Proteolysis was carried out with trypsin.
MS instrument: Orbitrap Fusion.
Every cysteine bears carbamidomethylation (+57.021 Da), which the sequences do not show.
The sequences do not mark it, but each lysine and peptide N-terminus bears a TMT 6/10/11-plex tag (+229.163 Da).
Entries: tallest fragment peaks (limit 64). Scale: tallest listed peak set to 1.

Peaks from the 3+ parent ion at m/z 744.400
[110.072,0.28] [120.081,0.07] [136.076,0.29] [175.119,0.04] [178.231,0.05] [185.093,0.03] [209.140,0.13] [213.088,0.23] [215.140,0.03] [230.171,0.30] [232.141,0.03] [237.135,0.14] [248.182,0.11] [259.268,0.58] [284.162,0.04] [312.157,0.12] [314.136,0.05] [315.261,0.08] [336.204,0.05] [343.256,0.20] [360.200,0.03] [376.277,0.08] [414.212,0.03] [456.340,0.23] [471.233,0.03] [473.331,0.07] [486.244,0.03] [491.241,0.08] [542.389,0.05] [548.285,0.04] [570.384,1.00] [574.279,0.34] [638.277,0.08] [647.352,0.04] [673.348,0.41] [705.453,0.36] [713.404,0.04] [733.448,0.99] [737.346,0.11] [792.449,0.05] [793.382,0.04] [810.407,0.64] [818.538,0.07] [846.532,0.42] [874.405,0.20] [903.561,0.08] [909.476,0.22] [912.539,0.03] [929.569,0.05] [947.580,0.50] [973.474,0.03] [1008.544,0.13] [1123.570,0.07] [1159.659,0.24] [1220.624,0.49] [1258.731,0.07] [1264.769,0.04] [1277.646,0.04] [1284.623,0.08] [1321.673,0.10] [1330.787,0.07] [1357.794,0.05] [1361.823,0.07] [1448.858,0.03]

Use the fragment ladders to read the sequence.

In neutral form, the 3+ precursor at m/z 744.400 has a mass of 2230.178 Da.

y ladder (C-terminus first), start = water + proton (19.018):
y1 175.119: +156.101 = R
y2 232.141: +57.022 = G
y3 360.200: +128.059 = Q
y4 491.241: +131.041 = M
y5 638.277: +147.036 = M(+15.99)
y6 737.346: +99.069 = V
y7 874.405: +137.059 = H
y8 973.474: +99.069 = V
y? 1284.623: +311.149 = unidentified residues
From: last y ion; to: whole peptide (MH+); difference: 946.56 = unidentified residues

b-ion ladder, read starting at the N-terminus, from a single proton (1.007):
b1 343.256: +342.249 = L/I with the terminal +229.16
b2 456.340: +113.084 = L/I
b3 570.384: +114.044 = N
b4 733.448: +163.064 = Y
b5 846.532: +113.084 = L/I
b6 947.580: +101.048 = T
b8 1159.659: +212.079 = possibly D + P (order not shown)
b9 1258.731: +99.072 = V
b10 1357.794: +99.063 = V

These singly charged ions give only part of the sequence: LLNYLT[212.079 Da]VVHVM[+15.9949]MQGR. Leu and Ile weigh the same, so both are written L.

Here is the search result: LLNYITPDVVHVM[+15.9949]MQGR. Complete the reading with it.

- PD: calculated 212.080, observed 212.079
Whole peptide: calculated 2230.181 Da, measured 2230.178.

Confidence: 95%
Matched peaks: [(110.072, "Imm-H"), (136.076, "Imm-Y"), (175.119, "y1"), (185.093, "internal-PD-CO"), (209.140, "internal-VH-CO"), (213.088, "internal-PD"), (215.140, "internal-IT"), (230.171, "cleaved tag"), (232.141, "y2"), (237.135, "internal-VH"), (312.157, "internal-PDV"), (314.136, "internal-TPD"), (315.261, "a1"), (336.204, "internal-VVH"), (343.256, "b1"), (360.200, "y3"), (456.340, "b2"), (491.241, "y4"), (542.389, "a3"), (548.285, "internal-PDVVH"), (570.384, "b3"), (574.279, "y5-CH4SO"), (638.277, "y5"), (647.352, "internal-PDVVHV"), (673.348, "y6-CH4SO"), (705.453, "a4"), (733.448, "b4"), (737.346, "y6"), (810.407, "y7-CH4SO"), (818.538, "a5"), (846.532, "b5"), (874.405, "y7"), (909.476, "y8-CH4SO"), (929.569, "b6-H2O"), (947.580, "b6"), (973.474, "y8"), (1008.544, "y9-CH4SO"), (1123.570, "y10-CH4SO"), (1159.659, "b8"), (1220.624, "y11-CH4SO"), (1258.731, "b9"), (1284.623, "y11"), (1321.673, "y12-CH4SO"), (1357.794, "b10")]